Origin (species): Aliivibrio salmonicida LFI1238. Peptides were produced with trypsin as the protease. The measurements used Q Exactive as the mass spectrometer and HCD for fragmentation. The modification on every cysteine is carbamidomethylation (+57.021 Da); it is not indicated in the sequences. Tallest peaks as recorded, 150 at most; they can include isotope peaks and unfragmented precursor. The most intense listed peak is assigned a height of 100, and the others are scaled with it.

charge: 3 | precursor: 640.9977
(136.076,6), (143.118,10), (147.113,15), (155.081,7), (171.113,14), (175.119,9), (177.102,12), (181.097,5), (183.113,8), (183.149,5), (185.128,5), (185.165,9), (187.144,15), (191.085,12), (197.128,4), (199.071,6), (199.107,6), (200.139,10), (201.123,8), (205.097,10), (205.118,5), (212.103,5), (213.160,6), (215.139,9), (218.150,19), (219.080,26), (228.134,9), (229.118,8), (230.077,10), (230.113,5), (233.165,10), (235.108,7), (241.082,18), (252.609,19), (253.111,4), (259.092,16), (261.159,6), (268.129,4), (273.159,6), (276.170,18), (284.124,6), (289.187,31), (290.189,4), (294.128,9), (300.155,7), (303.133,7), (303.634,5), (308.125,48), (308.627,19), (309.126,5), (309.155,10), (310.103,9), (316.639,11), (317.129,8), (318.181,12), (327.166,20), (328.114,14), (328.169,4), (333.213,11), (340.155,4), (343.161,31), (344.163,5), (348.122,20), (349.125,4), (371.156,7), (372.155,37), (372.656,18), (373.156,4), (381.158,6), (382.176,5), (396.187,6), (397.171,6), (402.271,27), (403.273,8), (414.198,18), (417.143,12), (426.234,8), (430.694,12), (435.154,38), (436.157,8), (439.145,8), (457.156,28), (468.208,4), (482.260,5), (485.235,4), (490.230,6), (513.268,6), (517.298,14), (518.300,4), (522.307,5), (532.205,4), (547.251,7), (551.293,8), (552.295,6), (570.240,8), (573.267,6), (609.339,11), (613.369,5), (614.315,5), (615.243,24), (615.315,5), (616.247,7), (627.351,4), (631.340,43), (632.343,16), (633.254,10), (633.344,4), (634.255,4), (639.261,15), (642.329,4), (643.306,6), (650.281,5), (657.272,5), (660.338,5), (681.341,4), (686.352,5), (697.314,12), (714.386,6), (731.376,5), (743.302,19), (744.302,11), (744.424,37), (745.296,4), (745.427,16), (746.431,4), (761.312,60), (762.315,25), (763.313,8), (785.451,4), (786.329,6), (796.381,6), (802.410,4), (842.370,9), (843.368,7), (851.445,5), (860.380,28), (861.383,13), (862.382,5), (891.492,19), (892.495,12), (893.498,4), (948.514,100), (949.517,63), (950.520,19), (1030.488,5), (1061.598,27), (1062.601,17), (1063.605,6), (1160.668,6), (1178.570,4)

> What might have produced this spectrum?
M[Oxidation]AESPTQVLGFLNDLAAK (secure)

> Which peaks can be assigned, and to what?
948.514 = y9, 949.517 = y9 isotope, 761.312 = b7, 631.340 = y6, 435.154 = b4, 744.424 = y7, 289.187 = y3, 343.161 = int LND, 860.380 = b8, 1061.598 = y10, 402.271 = y4, 219.080 = b2, 762.315 = b7 isotope, 615.243 = b6-H2O, 327.166 = int PTQ, 348.122 = b3, 743.302 = b7-H2O, 218.150 = y2, 891.492 = y8, 950.520 = y9 2nd isotope, 414.198 = int SPTQ, 1062.601 = y10 isotope, 632.343 = y6 isotope, 745.427 = y7 isotope, 147.113 = y1, 517.298 = y5, 171.113 = int LG, 861.383 = b8 isotope, 177.102 = int GF-CO, 191.085 = a2, 892.495 = y8 isotope, 318.181 = int LGF, 417.143 = b4-H2O, 697.314 = b7-CH4SO, 744.302 = b7-H2O isotope, 233.165 = int FL-CO, 309.155 = int PTQ-H2O, 205.097 = int GF, 633.254 = b6, 200.139 = y2-H2O, 143.118 = int LG-CO, 230.077 = int ND, 185.165 = int VL-CO, 842.370 = b8-H2O, 228.134 = int QV, 426.234 = int PTQV, 436.157 = b4 isotope, 763.313 = b7 2nd isotope, 201.123 = y2-NH3, 229.118 = int DL, 403.273 = y4 isotope, 371.156 = b4-CH4SO, 300.155 = int DLA, 843.368 = b8-H2O isotope, 155.081 = b2-CH4SO, 616.247 = b6-H2O isotope, 1160.668 = y11, 796.381 = b8-CH4SO, 261.159 = int FL, 284.124 = b3-CH4SO, 1063.605 = y10 2nd isotope, 213.160 = int VL, 490.230 = int FLND, 199.107 = int PT, 212.103 = int TQ-H2O, 1030.488 = b10, 185.128 = int LA, 862.382 = b8 2nd isotope, 181.097 = int PT-H2O, 344.163 = int LND isotope, 230.113 = int TQ, 614.315 = y6-NH3, 328.169 = int PTQ isotope, 532.205 = b5, 633.344 = y6 2nd isotope, 893.498 = y8 2nd isotope, 634.255 = b6 isotope, 468.208 = b5-CH4SO, 290.189 = y3 isotope, 349.125 = b3 isotope, 746.431 = y7 2nd isotope, 518.300 = y5 isotope

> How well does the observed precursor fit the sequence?
The calculated m/z is 640.9960, so the error is +2.6 ppm.

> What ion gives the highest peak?
m/z 948.514, ion y9, the last 9 residues (GFLNDLAAK), charge 1+.

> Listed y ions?
y1, y2, y3, y4, y5, y6, y7, y8, y9, y10 and y11.